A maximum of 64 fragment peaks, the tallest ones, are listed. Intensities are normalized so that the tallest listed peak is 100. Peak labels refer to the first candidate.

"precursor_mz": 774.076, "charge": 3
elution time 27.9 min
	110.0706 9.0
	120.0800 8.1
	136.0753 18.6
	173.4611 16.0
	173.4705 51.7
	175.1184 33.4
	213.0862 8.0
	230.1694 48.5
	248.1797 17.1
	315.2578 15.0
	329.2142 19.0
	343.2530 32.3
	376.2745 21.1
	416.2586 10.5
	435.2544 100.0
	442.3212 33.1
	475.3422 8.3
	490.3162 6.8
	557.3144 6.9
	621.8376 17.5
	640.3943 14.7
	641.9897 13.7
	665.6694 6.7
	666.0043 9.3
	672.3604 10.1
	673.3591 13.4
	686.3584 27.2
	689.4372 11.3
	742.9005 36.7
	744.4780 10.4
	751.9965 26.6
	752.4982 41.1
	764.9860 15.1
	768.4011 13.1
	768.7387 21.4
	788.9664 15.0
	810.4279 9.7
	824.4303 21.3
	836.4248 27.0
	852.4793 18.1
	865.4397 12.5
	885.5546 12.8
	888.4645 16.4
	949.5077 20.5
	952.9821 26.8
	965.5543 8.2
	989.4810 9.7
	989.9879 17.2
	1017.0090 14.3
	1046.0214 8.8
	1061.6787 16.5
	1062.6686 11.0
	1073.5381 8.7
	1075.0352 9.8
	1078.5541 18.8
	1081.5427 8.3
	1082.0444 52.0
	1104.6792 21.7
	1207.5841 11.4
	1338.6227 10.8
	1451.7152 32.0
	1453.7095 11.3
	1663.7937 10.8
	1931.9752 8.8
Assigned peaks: y1+ +R 175.12, y3+ +QI 416.26, y5+ +QE 673.36, y6+ +Y 836.42, y7+ +L 949.51, y8+ +E 1078.55, y9+ +E 1207.58, y10+ +M 1338.62, y11+ +I 1451.72, y13+ +PD 1663.79, y16++ +ASR 989.48, b1+ +[TMT6plex]-L 343.25, b4++ +ASR 329.21, b6++ +PD 435.25, b8++ +IM 557.31, b9++ +E 621.84, b10++ +E 686.36, b11++ +L 742.90, b12++ +Y 824.43, b13++ +Q 888.46, b14++ +E 952.98, b15++ +Q 1017.01, b4-NH3+ 640.39, b6-NH3+ 852.48, b7-NH3+ 965.55, a1+ 315.26, prec-NH3+++ 768.40, internal PD 213.09, Y immonium 136.08, cleaved tag 230.17, prec-NH3+++ isotope 768.74, y16++ isotope 989.99
ID: [TMT6plex]-LASRPDIMEELYQEQIR
Confidence in the match: secure, 99%
PTMs: a TMT 6/10/11-plex tag on the N-terminus | Molecular formula: C98[13C]4H167N26[15N]O32S | Share of listed intensity explained: 57% | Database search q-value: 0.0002 | Species: Chaetomium thermophilum

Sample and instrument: Source organism: Thermochaetoides thermophila. Sample details: strain: CGMCC 3.17990; material: mycelium; medium: CCM medium; time: 3 days growth; temperature: 30, 50 and 55 °C mixed in one TMT set; fraction: 15. The sample was digested using trypsin. Note that the data were acquired on Q Exactive Plus with HCD fragmentation.